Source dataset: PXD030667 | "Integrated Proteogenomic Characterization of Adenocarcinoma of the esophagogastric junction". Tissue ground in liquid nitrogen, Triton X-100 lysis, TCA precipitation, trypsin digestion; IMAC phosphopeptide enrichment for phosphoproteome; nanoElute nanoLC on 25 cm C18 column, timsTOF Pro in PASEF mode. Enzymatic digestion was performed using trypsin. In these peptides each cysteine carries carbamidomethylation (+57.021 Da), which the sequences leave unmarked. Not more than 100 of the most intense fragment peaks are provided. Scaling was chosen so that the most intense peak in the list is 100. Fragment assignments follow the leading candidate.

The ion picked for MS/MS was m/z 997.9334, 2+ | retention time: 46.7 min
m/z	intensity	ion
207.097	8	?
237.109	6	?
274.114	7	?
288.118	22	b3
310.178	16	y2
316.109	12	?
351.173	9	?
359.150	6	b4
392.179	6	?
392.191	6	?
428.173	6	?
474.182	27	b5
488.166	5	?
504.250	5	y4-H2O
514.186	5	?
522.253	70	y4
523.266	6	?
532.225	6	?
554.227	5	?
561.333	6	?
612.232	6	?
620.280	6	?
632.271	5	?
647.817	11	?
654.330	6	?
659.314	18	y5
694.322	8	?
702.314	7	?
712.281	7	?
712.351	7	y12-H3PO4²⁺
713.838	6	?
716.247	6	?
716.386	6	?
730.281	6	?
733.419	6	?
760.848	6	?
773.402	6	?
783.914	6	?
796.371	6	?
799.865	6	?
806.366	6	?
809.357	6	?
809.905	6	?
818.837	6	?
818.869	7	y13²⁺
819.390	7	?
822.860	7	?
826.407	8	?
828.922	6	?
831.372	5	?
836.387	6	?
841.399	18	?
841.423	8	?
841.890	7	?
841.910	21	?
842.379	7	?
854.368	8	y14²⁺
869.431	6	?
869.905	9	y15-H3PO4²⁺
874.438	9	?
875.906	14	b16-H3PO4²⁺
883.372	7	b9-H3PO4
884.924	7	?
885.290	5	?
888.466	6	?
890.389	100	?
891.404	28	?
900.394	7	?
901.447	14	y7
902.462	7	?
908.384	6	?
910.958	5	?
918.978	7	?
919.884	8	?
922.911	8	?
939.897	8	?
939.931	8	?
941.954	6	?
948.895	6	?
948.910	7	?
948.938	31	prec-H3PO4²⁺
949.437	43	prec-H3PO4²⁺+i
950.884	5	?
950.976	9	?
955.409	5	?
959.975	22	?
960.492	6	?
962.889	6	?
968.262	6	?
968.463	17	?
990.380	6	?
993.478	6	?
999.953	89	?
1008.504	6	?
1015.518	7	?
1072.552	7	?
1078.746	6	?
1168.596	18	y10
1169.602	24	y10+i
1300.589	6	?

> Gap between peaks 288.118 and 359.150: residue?
With a residue mass of 71.037, alanine (A) matches the gap of 71.032.

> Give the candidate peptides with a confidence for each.
SAEADWS[Phospho]PGLELHPDYK (0.99)

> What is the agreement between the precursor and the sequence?
Error +3.2 ppm vs. calculated m/z 997.9302.

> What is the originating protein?
Deoxynucleoside triphosphate triphosphohydrolase SAMHD1 (SAMHD1, Q9Y3Z3), residues 27 to 43.

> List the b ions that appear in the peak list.
b3, b4 and b5.